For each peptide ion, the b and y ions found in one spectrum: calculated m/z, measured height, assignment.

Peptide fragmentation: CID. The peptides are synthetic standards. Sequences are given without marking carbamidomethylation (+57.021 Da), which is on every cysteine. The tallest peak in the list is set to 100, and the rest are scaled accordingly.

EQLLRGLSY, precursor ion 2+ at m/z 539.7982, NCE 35
182.081:36.3 <y1>
258.108:10.0 <b2>
269.113:100.0 <y2>
354.706:5.0 <y6++>
371.193:3.8 <b3>
382.197:2.5 <y3>
411.248:7.5 <y7++>
439.219:15.0 <y4>
449.261:16.2 <b8++>
475.277:1.2 <y8++>
484.277:2.5 <b4>
595.320:46.2 <y5>
640.378:8.8 <b5>
708.404:28.8 <y6>
810.483:28.8 <b7>
821.488:23.8 <y7>
897.515:12.5 <b8>

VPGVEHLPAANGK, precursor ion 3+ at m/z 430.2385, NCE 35
197.128:5.0 <b2>
279.156:100.0 <y6++>
310.164:10.0 <b6++>
335.698:15.0 <y7++>
353.218:27.5 <b4>
366.706:45.0 <b7++>
389.214:2.5 <y4>
460.251:10.0 <y5>
468.749:5.0 <y9++>
546.793:57.5 <y11++>
557.304:95.0 <y6>
595.320:67.5 <y12++>
619.320:42.5 <b6>
732.404:27.5 <b7>

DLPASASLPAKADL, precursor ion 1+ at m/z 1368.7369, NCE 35
446.261:4.0 <y4>
517.298:1.0 <y5>
614.351:100.0 <y6>
642.309:4.0 <b7>
727.435:13.0 <y7>
755.393:12.0 <b8>
814.467:12.0 <y8>
885.504:6.0 <y9>
923.483:2.0 <b10>
972.536:16.0 <y10>
1043.573:3.0 <y11>
1051.578:3.0 <b11>
1122.615:63.0 <b12>
1140.626:69.0 <y12>
1237.642:84.0 <b13>
1253.710:90.0 <y13>

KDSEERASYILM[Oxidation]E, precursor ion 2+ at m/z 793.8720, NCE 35
244.129:5.0 <b2>
295.096:25.0 <y2>
408.180:27.0 <y3>
408.696:4.0 <b7++>
460.204:5.0 <b4>
499.752:1.0 <y8++>
521.264:7.0 <y4>
533.744:6.0 <b9++>
589.246:6.0 <b5>
590.286:34.0 <b10++>
628.795:3.0 <y10++>
646.828:80.0 <b11++>
684.327:11.0 <y5>
720.345:100.0 <b12++>
729.824:23.0 <y12++>
745.348:11.0 <b6>
771.359:8.0 <y6>
816.385:10.0 <b7>
842.396:2.0 <y7>
903.417:15.0 <b8>
998.498:11.0 <y8>
1066.480:38.0 <b9>
1127.540:15.0 <y9>
1179.564:90.0 <b10>
1256.583:2.0 <y10>
1292.648:63.0 <b11>
1343.615:23.0 <y11>
1458.642:17.0 <y12>

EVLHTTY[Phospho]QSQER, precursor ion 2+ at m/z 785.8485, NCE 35
304.162:10.0 <y2>
341.182:12.0 <b6++>
342.202:3.0 <b3>
432.220:6.0 <y3>
445.674:3.0 <y6++>
462.697:11.0 <b7++>
479.261:21.0 <b4>
496.198:4.0 <y7++>
519.252:22.0 <y4>
526.726:13.0 <b8++>
546.721:5.0 <y8++>
580.309:27.0 <b5>
615.251:65.0 <y9++>
634.271:5.0 <b10++>
647.311:23.0 <y5>
671.793:83.0 <y10++>
681.357:15.0 <b6>
698.793:24.0 <b11++>
721.327:26.0 <y11++>
890.340:20.0 <y6>
924.386:5.0 <b7>
991.388:53.0 <y7>
1052.445:16.0 <b8>
1092.436:100.0 <y8>
1139.477:3.0 <b9>
1229.495:3.0 <y9>
1267.535:8.0 <b10>
1342.579:2.0 <y10>
1396.578:12.0 <b11>

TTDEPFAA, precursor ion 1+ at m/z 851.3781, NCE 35
405.213:62.0 <y4>
447.172:3.0 <b4>
534.256:4.0 <y5>
544.225:5.0 <b5>
649.283:5.0 <y6>
691.293:23.0 <b6>
750.330:1.0 <y7>
762.330:100.0 <b7>

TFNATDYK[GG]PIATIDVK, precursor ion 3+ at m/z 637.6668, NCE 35
246.181:7.0 <y2>
249.123:8.0 <b2>
361.208:2.0 <y3>
363.166:2.0 <b3>
428.761:51.0 <y8++>
434.203:5.0 <b4>
474.292:3.0 <y4>
528.243:20.0 <b8++>
535.251:3.0 <b5>
549.830:9.0 <y9++>
575.340:10.0 <y5>
576.770:5.0 <b9++>
631.361:1.0 <y10++>
646.377:15.0 <y6>
650.278:3.0 <b6>
668.830:3.0 <b11++>
688.875:5.0 <y11++>
719.354:3.0 <b12++>
739.398:11.0 <y12++>
759.461:6.0 <y7>
774.917:11.0 <y13++>
775.896:7.0 <b13++>
813.341:4.0 <b7>
831.938:100.0 <y14++>
833.410:6.0 <b14++>
856.514:57.0 <y8>
882.944:2.0 <b15++>
905.473:1.0 <y15++>
1055.479:18.0 <b8>

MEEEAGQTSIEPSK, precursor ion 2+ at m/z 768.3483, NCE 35
234.145:4.0 <y2>
261.090:11.0 <b2>
331.198:85.0 <y3>
390.133:12.0 <b3>
460.240:51.0 <y4>
519.176:15.0 <b4>
573.324:15.0 <y5>
590.213:23.0 <b5>
638.307:14.0 <y12++>
647.234:8.0 <b6>
660.356:38.0 <y6>
702.828:4.0 <y13++>
761.404:31.0 <y7>
775.293:4.0 <b7>
876.340:34.0 <b8>
889.463:16.0 <y8>
946.484:100.0 <y9>
963.372:6.0 <b9>
1017.521:51.0 <y10>
1076.456:28.0 <b10>
1146.564:24.0 <y11>
1205.499:76.0 <b11>
1275.606:22.0 <y12>
1302.552:2.0 <b12>
1389.584:4.0 <b13>
1404.649:1.0 <y13>

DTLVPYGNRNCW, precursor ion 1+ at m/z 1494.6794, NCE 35
806.336:1.0 <y6>
1016.516:3.0 <b9>
1066.452:6.0 <y8>
1130.559:2.0 <b10>
1165.521:2.0 <y9>
1278.605:3.0 <y10>
1290.590:3.0 <b11>
1379.652:100.0 <y11>